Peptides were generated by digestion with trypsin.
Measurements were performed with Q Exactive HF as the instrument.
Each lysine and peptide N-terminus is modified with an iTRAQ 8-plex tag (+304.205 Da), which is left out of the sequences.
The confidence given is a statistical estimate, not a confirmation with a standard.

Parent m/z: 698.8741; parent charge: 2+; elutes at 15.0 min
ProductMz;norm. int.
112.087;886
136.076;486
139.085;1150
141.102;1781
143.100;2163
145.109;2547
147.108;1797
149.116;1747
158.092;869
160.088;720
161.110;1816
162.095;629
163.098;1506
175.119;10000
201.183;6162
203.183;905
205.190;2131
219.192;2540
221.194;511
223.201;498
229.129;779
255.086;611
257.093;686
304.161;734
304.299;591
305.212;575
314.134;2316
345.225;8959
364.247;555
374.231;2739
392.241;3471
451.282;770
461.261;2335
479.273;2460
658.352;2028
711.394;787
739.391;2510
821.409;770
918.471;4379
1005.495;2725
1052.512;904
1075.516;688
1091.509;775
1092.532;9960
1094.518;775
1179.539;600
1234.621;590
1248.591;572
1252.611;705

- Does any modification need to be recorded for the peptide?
  No, there is none to report.

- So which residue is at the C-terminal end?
  R, arginine.

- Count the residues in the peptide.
  The peptide has 10 residues.

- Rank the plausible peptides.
  SSPYPTDVAR (99%)

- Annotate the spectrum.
  175.119 y1 +R
345.225 y3 +VA
658.352 y6 +PTD
821.409 y7 +Y
918.471 y8 +P
1005.495 y9 +S
392.241 b1 +S
479.273 b2 +S
739.391 b4 +PY
1052.512 b7 +PTD
158.092 y1-NH3
229.129 y2-NH3
461.261 b2-H2O
364.247 a1
451.282 a2
711.394 a4
314.134 internal-PTD
112.087 imm(R-NH3)
136.076 imm(Y)
305.212 whole tag

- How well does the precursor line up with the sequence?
  With a calculated m/z of 698.8723, the error comes to +2.5 ppm.

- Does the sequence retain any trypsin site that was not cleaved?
  Zero.

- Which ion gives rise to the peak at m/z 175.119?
  The peak at m/z 175.119 is the ion y1, which here means the last residue (R), charge 1+.